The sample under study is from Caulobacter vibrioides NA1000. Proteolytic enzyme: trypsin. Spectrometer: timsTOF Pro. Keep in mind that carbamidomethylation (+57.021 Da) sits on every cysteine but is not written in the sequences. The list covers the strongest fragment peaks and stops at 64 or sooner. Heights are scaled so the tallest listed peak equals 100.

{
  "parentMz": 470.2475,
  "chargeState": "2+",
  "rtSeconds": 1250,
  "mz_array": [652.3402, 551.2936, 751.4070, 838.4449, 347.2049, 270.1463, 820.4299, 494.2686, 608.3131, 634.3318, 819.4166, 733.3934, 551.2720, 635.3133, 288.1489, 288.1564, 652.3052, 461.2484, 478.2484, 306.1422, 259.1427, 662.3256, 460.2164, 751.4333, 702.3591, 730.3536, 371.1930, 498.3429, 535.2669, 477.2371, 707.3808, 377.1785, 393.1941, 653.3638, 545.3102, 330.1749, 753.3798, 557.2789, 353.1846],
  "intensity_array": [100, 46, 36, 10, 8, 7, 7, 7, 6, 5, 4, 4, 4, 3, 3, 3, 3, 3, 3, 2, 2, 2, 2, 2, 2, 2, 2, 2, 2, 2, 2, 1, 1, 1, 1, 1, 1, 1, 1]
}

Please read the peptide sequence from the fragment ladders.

Precursor m/z 470.2475, charge 2+, neutral mass 938.480 Da.

From a start of water plus a proton (19.018), the y ions read from the C-terminal end:
y 347.2049: +328.1871 = a gap that this step does not resolve
y 494.2686: +147.0637 = F
y 551.2936: +57.0250 = G
y 652.3402: +101.0466 = T
y 751.4070: +99.0668 = V
y 838.4449: +87.0379 = S
Interval from the last y ion to the full peptide (MH+): 101.04 = T

These singly charged ions give only part of the sequence: TSVTGF{328.1871}.

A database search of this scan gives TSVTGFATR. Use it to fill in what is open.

Gap 328.1871 -> ATR (328.186)
Calculated mass 938.482 Da; observed 938.480 Da.

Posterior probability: 99%
Fragment ions: 652.34: y6, 551.29: y5, 751.41: y7, 838.44: y8, 347.20: y3, 270.15: b3-H2O, 820.43: y8-H2O, 494.27: y4, 634.33: y6-H2O, 733.39: y7-H2O, 635.31: y6-NH3, 288.16: b3, 461.25: parent-H2O^2+, 306.14: TGF internal, 259.14: y2-NH3, 371.19: b4-H2O, 477.24: y4-NH3, 330.17: y3-NH3